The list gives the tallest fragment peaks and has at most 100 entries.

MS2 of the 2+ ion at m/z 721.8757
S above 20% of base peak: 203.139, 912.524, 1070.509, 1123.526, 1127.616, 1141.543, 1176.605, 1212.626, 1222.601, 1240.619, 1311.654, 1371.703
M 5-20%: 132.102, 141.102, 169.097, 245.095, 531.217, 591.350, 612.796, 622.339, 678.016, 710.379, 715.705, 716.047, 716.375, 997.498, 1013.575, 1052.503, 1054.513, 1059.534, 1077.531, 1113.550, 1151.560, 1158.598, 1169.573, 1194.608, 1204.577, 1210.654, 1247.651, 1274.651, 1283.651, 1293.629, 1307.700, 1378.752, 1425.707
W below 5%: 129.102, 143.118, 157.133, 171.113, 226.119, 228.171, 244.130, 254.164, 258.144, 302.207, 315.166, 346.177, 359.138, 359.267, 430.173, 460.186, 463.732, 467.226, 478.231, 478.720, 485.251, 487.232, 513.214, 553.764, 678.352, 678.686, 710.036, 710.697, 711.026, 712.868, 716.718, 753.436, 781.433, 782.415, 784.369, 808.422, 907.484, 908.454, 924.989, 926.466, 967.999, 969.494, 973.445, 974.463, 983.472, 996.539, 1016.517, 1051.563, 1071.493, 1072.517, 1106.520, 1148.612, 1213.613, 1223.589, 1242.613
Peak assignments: y1 = 132.102 | y2 = 203.139 | y3 = 302.207 | y10 = 912.524 | y11 = 1013.575 | y12 = 1127.616 | y13 = 1274.651 | y14 = 1371.703 | b2 = 169.097 | b4 = 430.173 | b5 = 531.217 | b7 = 784.369 | b10 = 997.498 | b11 = 1054.513 | b12 = 1141.543 | b13 = 1240.619 | b14 = 1311.654 | y11-NH3 = 996.539 | y13-CH4SO = 1210.654 | y14-CH4SO = 1307.700 | b5-CH4SO = 467.226 | b5-H2O = 513.214 | b12-H2O = 1123.526 | b13-CH4SO = 1176.605 | b13-H2O = 1222.601 | b13-NH3 = 1223.589 | b14-CH4SO = 1247.651 | b14-H2O = 1293.629 | a2 = 141.102 | a10 = 969.494 | a12 = 1113.550 | a14 = 1283.651 | parent-H2O 2+ = 712.868 | int. VA-CO = 143.118 | int. VA = 171.113 | int. VGS-H2O = 226.119 | int. VGS = 244.130 | int. PM(ox) = 245.095 | int. SVA = 258.144 | int. GSVA = 315.166 | int. PM(ox)N = 359.138 | int. PM(ox)NT = 460.186
Possible sequences:
#1 APM(ox)NTPRGGVGSVAL (99%)
Elemental formula: C60H103N19O20S | Protein: Kelch-like protein 8 (KLHL8, Q9P2G9) | Location: 444-458 | Organism: Homo sapiens | Order not shown by the fragments: P6-R7, G8-V10

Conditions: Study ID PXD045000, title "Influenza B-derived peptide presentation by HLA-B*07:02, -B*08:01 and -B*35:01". The biological material was derived from Homo sapiens. The sample: strain: C1R.B*07:02; material: B-lymphoblastoid cells; genotype: transfected with HLA-B*07:02; treatment: uninfected; extract: HLA class I peptides immunopurified with W6/32 antibody; fraction: pool 6. Enzyme: none (no digestion step). Recorded on Q Exactive.